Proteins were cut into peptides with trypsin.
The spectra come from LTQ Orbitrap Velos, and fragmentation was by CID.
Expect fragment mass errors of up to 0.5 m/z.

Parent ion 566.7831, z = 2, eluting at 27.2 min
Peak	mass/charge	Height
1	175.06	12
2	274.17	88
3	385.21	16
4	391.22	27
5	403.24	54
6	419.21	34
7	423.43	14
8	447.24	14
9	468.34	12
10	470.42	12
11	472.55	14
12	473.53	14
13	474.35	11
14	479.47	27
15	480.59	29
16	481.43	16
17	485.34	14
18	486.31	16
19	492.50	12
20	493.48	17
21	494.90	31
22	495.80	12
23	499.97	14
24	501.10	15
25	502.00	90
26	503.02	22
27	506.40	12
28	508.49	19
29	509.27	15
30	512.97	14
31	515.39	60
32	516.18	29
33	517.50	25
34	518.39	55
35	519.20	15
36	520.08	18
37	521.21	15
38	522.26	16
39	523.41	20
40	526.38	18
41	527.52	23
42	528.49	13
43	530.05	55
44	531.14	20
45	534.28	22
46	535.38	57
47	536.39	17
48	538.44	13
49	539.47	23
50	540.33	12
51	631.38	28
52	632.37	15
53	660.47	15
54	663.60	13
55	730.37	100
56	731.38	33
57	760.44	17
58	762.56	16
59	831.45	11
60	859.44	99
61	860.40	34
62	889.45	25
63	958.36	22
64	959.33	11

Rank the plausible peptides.
- SREEIDEVR, probability 99%

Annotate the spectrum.
y1 = 175.06, y2 = 274.17, y3 = 403.24, y4 = 518.39, y5 = 631.38, y6 = 760.44, y7 = 889.45, y8 2+ = 523.41, b6 = 730.37, b7 = 859.44, y3-H2O = 385.21, a7 = 831.45, y4 M+1 = 519.20, y5 M+1 = 632.37, b6 M+1 = 731.38, b7 M+1 = 860.40

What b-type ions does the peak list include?
b6 and b7.

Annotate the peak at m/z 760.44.
You are looking at y6 at m/z 760.44, which corresponds to the last 6 residues (EIDEVR), charge 1+.